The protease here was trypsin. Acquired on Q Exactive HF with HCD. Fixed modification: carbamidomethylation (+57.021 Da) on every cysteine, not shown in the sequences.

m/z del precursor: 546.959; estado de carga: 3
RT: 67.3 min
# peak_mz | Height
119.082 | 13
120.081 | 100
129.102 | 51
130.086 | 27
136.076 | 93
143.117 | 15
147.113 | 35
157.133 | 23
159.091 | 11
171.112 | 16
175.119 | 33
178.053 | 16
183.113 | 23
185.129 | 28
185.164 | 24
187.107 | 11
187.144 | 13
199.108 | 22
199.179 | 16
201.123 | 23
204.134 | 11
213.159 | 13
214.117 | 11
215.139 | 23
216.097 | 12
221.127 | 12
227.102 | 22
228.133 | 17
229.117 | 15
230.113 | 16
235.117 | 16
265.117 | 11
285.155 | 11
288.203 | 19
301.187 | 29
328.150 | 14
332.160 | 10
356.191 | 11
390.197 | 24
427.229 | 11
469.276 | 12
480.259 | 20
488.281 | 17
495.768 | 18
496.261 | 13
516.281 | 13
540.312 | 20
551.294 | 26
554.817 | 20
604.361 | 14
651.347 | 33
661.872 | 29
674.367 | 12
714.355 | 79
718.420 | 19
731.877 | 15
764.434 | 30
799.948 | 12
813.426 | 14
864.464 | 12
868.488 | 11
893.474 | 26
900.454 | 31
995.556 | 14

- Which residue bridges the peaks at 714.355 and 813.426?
  Delta = 99.071; match: valine (V) (residue mass 99.068).

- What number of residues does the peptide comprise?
  17 residues long.

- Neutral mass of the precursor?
  1637.855 Da; that is (m/z − 1.00728) times 3.

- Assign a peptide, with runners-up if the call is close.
  LAAAAAAAQSVYAFSAR (prob. 99%)

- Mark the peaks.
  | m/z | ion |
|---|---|
| 120.081 | immonium F |
| 136.076 | immonium Y |
| 157.133 | a2 |
| 175.119 | y1 |
| 185.129 | b2 |
| 214.117 | int. AAA |
| 285.155 | int. AAAA |
| 469.276 | b6 |
| 480.259 | y4 |
| 540.312 | b7 |
| 551.294 | y5 |
| 714.355 | y6 |
| 813.426 | y7 |
| 900.454 | y8 |

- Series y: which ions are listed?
  y1, y4, y5, y6, y7 and y8.